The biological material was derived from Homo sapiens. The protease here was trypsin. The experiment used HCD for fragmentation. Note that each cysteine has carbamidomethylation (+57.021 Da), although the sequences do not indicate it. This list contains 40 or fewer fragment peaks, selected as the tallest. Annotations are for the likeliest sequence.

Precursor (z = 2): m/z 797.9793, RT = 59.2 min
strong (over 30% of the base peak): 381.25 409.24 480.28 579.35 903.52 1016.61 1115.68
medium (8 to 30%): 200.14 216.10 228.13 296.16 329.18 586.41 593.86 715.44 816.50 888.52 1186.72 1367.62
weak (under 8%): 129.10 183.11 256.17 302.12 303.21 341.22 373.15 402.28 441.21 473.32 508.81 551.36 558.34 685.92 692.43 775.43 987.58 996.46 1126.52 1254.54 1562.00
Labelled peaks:
303.21: y2
402.28: y3
473.32: y4
586.41: y5
715.44: y6
816.50: y7
903.52: y8
1016.61: y9
508.81: y9^2+
1115.68: y10
558.34: y10^2+
1186.72: y11
593.86: y11^2+
685.92: y13^2+
296.16: b3
409.24: b4
480.28: b5
579.35: b6
692.43: b7
129.10: y1-18
381.25: a4
551.36: a6
256.17: internal ALA
Likeliest peptide: (-17.03)-QIALAVLSTELAVRK
P(correct): 99%
Modifications: cyclisation to pyroglutamate on the N-terminus
Elemental formula: C72H127N19O21
Calculated monoisotopic mass: 1593.9454 Da
Bonds covered: 12 of 14
Source protein: Multifunctional protein CAD (CAD, P27708)
Observed mass: 1593.944 Da